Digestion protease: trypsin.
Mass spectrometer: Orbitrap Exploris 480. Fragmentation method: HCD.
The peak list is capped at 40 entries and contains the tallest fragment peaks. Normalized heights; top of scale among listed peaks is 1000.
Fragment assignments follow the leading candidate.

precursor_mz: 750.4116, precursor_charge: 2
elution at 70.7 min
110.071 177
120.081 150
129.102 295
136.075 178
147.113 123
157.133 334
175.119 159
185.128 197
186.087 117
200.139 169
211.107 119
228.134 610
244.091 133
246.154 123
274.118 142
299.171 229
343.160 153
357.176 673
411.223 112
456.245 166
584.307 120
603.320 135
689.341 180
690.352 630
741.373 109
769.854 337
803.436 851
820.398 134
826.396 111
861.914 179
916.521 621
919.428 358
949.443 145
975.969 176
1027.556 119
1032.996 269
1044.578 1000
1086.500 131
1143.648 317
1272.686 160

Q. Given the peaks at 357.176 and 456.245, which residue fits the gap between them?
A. The spacing comes out at 99.069. That corresponds to valine (V), residue mass 99.068.

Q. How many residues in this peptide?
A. It contains 13 residues.

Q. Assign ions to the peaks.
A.
175.12 y1
200.14 a2
211.11 b2-NH3
228.13 b2
244.09 internal NE
343.16 internal NEV
357.18 b3
456.25 b4
584.31 b5
603.32 y5
690.35 y6
803.44 y7
916.52 y8
1027.56 y9-NH3
1044.58 y9
1143.65 y10
1272.69 y11

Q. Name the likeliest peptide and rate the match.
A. {"LNEVQILSNNISR": "99%"}
Likely co-fragmented peptide: ALNLDAIHDTVHEMAKDEAR [z=3] - b2 185.13, y2 246.15, b3 299.17, y7 820.40, y8 949.44, y9 1086.50